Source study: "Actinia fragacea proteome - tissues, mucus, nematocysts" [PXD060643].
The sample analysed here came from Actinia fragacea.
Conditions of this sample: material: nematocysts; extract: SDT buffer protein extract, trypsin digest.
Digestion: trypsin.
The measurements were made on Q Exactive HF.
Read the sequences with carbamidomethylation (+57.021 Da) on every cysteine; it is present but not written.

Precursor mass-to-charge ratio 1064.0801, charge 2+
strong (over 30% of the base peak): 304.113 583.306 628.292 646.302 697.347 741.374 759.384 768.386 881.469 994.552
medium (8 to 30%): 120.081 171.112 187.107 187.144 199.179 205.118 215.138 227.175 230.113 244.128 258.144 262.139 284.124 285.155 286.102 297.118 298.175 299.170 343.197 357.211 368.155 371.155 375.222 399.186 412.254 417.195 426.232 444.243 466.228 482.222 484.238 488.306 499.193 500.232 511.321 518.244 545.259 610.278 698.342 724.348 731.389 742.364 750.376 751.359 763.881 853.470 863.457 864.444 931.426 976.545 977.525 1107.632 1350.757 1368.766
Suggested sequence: SDTLTQIPEGSLVNALIIGSV
Estimated confidence: fairly confident, 90%
Also possible: -
Chemical formula: C93H159N23O33; Share of listed intensity explained: 58%; Bonds covered: 9 of 20; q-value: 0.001; Protein match: Gephyrin-like (LOC116294904, A0A6P8I0P5); Residues the ladder does not order: S1-T3, P8-L16, S20-V21
Identified fragments: {"y(2)": 205.118, "y(3)": 262.139, "y(4)": 375.222, "y(5)": 488.306, "y(14)": 1368.766, "b(3)": 304.113, "b(4)": 417.195, "b(5)": 518.244, "b(6)": 646.302, "b(7)": 759.384, "y(2)-18": 187.107, "y(3)-18": 244.128, "y(4)-18": 357.211, "y(14)-18": 1350.757, "b(3)-18": 286.102, "b(4)-18": 399.186, "b(5)-18": 500.232, "b(6)-18": 628.292, "b(7)-18": 741.374, "b(7)-17": 742.364, "a(7)": 731.389, "int IG": 171.112, "int TL-28": 187.144, "int LI-28": 199.179, "int TL": 215.138, "int LI": 227.175, "int TQ": 230.113, "int GSL": 258.144, "int PEG": 284.124, "int VNA": 285.155, "int NAL": 299.170, "int LTQ": 343.197, "int PEGS": 371.155, "int NALI": 412.254, "int TLTQ": 444.243, "int PEGSL": 484.238, "int PEGSLV": 583.306}